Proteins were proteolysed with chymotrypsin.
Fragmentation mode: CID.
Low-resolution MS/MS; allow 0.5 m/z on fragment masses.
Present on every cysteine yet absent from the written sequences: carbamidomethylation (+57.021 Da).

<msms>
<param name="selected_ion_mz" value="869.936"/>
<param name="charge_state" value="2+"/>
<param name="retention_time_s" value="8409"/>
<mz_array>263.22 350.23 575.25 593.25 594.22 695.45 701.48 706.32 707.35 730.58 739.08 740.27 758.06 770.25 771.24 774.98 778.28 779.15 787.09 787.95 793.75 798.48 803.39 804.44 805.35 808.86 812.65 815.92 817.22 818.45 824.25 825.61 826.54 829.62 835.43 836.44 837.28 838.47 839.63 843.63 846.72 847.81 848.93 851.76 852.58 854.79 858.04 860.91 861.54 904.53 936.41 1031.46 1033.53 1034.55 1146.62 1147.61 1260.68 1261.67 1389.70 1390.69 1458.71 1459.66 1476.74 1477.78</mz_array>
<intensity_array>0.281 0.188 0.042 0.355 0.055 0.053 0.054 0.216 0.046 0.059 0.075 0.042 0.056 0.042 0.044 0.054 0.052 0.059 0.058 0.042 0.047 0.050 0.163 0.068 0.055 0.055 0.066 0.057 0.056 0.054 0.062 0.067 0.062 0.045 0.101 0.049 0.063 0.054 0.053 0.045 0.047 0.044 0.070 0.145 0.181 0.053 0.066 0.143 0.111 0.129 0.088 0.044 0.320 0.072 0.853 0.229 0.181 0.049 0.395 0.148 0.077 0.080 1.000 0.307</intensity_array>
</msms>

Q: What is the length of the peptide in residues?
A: It has 15 residues.

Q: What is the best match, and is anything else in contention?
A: [Gln->pyro-Glu]-QILNTHITELNESPF [confident]

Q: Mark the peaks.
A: 263.22 y2, 350.23 y3, 593.25 y5, 706.32 y6, 835.43 y7, 936.41 y8, 701.48 y12++, 758.06 y13++, 803.39 b7, 904.53 b8, 1033.53 b9, 1146.62 b10, 1260.68 b11, 1389.70 b12, 1476.74 b13, 575.25 y5-H2O, 1031.46 y9-H2O, 1458.71 b13-H2O, 1459.66 b13-NH3, 860.91 prec-H2O++, 594.22 y5 13C, 707.35 y6 13C, 804.44 b7 13C, 836.44 y7 13C, 1034.55 b9 13C, 1147.61 b10 13C, 1261.67 b11 13C, 1390.69 b12 13C, 1477.78 b13 13C

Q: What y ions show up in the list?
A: y2, y3, y5, y6, y7, y8, y12 and y13.

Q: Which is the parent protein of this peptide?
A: Leucine-rich repeat-containing protein 15 (LRRC15, Q8TF66), residues 59 to 73.

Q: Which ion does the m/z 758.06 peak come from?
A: Identity of m/z 758.06: y13++ - the last 13 residues (LNTHITELNESPF), charge 2+.

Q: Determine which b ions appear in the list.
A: b7, b8, b9, b10, b11, b12 and b13.